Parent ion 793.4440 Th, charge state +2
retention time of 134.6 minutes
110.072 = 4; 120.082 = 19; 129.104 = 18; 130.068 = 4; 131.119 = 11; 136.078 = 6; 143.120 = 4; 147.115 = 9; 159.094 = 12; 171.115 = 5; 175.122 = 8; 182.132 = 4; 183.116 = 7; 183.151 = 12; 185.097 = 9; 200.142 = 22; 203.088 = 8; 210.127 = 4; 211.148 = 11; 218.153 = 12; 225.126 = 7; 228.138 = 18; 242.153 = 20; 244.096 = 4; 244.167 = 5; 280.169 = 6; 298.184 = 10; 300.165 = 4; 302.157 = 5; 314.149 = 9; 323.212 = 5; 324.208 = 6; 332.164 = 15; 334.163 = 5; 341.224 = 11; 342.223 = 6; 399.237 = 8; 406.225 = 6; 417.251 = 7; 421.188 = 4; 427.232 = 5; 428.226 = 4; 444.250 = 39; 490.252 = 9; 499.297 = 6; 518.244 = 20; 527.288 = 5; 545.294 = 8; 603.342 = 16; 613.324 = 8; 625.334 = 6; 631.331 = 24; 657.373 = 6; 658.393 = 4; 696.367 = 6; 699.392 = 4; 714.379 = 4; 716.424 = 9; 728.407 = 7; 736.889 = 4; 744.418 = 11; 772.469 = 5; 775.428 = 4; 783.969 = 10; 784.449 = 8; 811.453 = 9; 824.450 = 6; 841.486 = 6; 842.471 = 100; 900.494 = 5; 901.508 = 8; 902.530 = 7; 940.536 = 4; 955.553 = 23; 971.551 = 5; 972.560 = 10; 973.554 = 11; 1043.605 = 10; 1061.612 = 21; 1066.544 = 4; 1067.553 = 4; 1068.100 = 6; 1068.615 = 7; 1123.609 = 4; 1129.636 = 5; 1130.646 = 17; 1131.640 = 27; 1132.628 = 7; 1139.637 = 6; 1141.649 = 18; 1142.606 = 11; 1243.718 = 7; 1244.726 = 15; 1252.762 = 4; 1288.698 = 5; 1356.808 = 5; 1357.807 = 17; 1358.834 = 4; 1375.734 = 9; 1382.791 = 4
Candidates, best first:
  LPSFWIPSLTPEAK (prob. 99%)
Chemical formula: C77H116N16O20 | Monoisotopic mass: 1584.8552 Da | Mass error: +11.5 ppm | Intensity explained: 48% | Protein match: Nitric oxide synthase-interacting protein (NOSIP, Q9Y314) | Position in protein: 159-172 | Organism: Homo sapiens | Cleavage: one end was not made by the enzyme | Residues the ladder does not order: P11-E12
Peak identities: y8 (842.471); y4 (444.250); b5 (631.331); y9 (955.553); y2-H2O (200.142); int PSFW (518.244); Imm-F (120.082); y10 (1141.649); y1-H2O (129.104); int PSF (332.164); a2 (183.151); y2 (218.153); Imm-W (159.094); b2 (211.148); b6 (744.418); b10 (1142.606); b3 (298.184); y12 (1375.734); y1 (147.115); a6 (716.424); y5 (545.294); parent-H2O++ (784.449); b5-H2O (613.324); y8-H2O (824.450); b7 (841.486); b3-H2O (280.169); y5-H2O (527.288); y11 (1288.698); b4-H2O (427.232); y13++ (736.889); y6 (658.393); y10-H2O (1123.609)

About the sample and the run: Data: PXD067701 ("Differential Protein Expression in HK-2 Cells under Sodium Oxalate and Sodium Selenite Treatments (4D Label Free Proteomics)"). Source organism: Homo sapiens. Sample conditions: strain: HK-2; material: cells. The protease here was trypsin. Instrument: Q Exactive (fragmentation by HCD).